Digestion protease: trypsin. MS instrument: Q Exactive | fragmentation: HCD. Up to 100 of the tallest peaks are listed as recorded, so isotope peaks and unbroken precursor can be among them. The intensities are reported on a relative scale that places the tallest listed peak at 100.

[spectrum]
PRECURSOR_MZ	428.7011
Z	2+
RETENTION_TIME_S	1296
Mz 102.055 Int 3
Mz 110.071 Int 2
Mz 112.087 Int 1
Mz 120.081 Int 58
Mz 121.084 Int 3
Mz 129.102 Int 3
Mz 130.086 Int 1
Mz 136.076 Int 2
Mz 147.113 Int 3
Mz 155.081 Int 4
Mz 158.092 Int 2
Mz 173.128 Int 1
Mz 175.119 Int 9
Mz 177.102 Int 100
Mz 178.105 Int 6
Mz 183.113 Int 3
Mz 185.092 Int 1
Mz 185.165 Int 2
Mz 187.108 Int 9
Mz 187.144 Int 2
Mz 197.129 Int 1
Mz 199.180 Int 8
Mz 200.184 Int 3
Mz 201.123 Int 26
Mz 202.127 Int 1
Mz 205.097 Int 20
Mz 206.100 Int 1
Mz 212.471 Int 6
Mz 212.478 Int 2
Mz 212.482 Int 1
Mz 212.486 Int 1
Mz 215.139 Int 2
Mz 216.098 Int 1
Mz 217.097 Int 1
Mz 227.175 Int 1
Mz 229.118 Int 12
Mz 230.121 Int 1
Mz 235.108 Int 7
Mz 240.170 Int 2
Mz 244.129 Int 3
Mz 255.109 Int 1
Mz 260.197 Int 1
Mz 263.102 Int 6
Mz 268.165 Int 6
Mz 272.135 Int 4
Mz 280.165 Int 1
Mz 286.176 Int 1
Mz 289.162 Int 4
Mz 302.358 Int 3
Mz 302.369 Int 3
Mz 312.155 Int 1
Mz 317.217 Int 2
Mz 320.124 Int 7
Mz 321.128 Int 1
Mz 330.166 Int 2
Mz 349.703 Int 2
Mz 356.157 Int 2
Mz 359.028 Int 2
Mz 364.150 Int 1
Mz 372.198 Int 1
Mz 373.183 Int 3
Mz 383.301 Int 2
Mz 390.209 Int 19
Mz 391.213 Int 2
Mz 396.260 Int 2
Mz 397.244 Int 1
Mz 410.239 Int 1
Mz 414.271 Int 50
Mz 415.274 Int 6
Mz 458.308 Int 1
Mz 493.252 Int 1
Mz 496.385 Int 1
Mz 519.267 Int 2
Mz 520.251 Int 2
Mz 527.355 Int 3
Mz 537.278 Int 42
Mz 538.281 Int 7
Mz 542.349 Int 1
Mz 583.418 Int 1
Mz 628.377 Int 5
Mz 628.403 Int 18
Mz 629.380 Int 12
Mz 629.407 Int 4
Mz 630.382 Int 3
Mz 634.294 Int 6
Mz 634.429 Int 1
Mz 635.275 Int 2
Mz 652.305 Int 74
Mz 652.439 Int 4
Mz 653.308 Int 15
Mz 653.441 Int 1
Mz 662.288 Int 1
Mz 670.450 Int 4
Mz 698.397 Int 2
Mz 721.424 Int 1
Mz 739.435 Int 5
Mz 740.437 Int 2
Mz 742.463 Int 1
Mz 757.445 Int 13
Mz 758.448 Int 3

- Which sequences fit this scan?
  1. GFDFTNR - very strong

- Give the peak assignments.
  y1 = 175.119, y2 = 289.162, y3 = 390.209, y4 = 537.278, y5 = 652.305, b2 = 205.097, b3 = 320.124, y1-NH3 = 158.092, y2-NH3 = 272.135, y3-H2O = 372.198, y3-NH3 = 373.183, y4-H2O = 519.267, y4-NH3 = 520.251, y5-H2O = 634.294, y5-NH3 = 635.275, a2 = 177.102, int. TN = 216.098, int. FD-CO = 235.108, int. FD = 263.102, int. DFT = 364.150, immonium R-NH3 = 112.087, immonium F = 120.081, immonium F M+1 = 121.084, a2 M+1 = 178.105, b2 M+1 = 206.100, b3 M+1 = 321.128, y3 M+1 = 391.213, y4 M+1 = 538.281, y5 M+1 = 653.308
Likely also present: VETIPGIK (2+, m/z 428.76): y1 = 147.113, b2 = 229.118, y2 = 260.197, y3 = 317.217, b3 = 330.166, y4 = 414.271, y5 = 527.355, y6 = 628.403, y7 = 757.445